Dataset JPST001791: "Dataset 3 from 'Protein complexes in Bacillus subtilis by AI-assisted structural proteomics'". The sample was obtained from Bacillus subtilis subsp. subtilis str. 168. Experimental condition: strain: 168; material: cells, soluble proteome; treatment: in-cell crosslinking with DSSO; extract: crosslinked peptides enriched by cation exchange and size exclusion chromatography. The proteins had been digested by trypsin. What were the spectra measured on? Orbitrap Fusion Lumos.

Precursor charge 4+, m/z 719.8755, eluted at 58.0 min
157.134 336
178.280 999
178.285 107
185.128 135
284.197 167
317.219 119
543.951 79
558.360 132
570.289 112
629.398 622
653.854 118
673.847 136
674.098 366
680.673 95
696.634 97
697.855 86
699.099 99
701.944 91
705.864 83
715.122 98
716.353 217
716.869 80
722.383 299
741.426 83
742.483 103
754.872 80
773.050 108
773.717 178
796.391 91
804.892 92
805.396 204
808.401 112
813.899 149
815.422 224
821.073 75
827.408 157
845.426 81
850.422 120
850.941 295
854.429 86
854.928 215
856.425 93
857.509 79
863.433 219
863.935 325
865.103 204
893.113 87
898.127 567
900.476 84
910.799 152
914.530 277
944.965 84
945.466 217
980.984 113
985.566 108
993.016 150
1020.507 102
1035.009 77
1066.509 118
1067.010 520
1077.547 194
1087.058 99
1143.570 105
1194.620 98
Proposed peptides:
1. AIVIGHDWGGAVAWHLASTRPEYLEK 0.90
Modifications: none; Chemical formula: C133H198N36O36; Monoisotopic mass: 2875.4769 Da; Matched intensity: 35%; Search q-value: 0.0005; Residues the ladder does not order: A1-I2, D7-W8, G9-A11, L16-E25
Assigned peaks: 157.134 a2+, 185.128 b2+, 284.197 b3+, 543.951 y13+++, 653.854 y11++, 673.847 y24++++, 674.098 y24++++ isotope, 722.383 y12++, 808.401 y21+++, 815.422 y13++, 827.408 y22+++, 850.941 y14++, 865.103 y23+++, 898.127 y24+++, 900.476 y15++, 910.799 b25+++, 993.016 y18++, 1077.547 b11+, 1143.570 y20++